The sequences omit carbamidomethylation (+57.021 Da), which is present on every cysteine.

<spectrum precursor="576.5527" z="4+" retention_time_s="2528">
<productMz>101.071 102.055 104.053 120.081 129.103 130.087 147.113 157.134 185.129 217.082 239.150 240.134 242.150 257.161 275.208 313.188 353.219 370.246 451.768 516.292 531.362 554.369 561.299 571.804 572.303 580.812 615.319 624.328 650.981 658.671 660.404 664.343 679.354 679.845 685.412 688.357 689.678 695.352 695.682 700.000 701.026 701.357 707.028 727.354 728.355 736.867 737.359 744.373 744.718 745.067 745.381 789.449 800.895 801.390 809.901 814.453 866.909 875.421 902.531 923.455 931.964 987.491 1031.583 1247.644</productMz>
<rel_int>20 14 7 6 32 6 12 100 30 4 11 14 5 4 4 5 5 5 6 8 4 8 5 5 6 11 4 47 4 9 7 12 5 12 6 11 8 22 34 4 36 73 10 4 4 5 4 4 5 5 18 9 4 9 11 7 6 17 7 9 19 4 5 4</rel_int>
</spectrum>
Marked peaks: 147.113 y(1) +K, 275.208 y(2) +K, 531.362 y(4) +KQ, 660.404 y(5) +E, 789.449 y(6) +E, 902.531 y(7) +L, 451.768 y(7)(2+), 1031.583 y(8) +E, 516.292 y(8)(2+), 580.812 y(9)(2+) +E, 1247.644 y(10) +S, 624.328 y(10)(2+), 688.357 y(11)(2+) +Q, 745.381 y(12)(2+) +N, 809.901 y(13)(2+) +E, 875.421 y(14)(2+) +M, 931.964 y(15)(2+) +I, 664.343 y(16)(3+) +K, 707.028 y(17)(3+) +Q, 744.718 y(18)(3+) +L, 185.129 b(2) +AL, 313.188 b(3) +Q, 554.369 b(5) +KI, 685.412 b(6) +M, 814.453 b(7) +E, 129.103 y(1)-H2O, 130.087 y(1)-NH3, 571.804 y(9)-H2O(2+), 615.319 y(10)-H2O(2+), 679.354 y(11)-H2O(2+), 679.845 y(11)-NH3(2+), 736.867 y(12)-NH3(2+), 800.895 y(13)-H2O(2+), 801.390 y(13)-NH3(2+), 866.909 y(14)-NH3(2+), 923.455 y(15)-NH3(2+), 987.491 y(16)-NH3(2+), 157.134 a(2), 217.082 internal SE, 242.150 internal LQ, 257.161 internal QK, 370.246 internal LQK, 101.071 Q immonium, 102.055 E immonium, 104.053 M immonium, 572.303 y(9)-H2O(2+) isotope
Candidate: ALQKIMENQSEELEEKQKK
Assignment confidence: 99%
Other contenders: none
Modifications: none
Chemical formula: C97H167N27O35S
Monoisotopic mass: 2302.1839 Da
Mass error: -0.9 ppm
Intensity explained: 69%
Bonds covered: 17 of 18
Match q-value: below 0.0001
Measured neutral mass: 2302.182 Da
Order taken from the database: K16-Q17

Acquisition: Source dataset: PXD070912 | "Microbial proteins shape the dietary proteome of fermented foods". Recorded for this sample: material: tempeh; extract: SDS lysate, S-Trap tryptic peptides. Digestion: trypsin. Data were collected with HCD fragmentation on Orbitrap Exploris 480.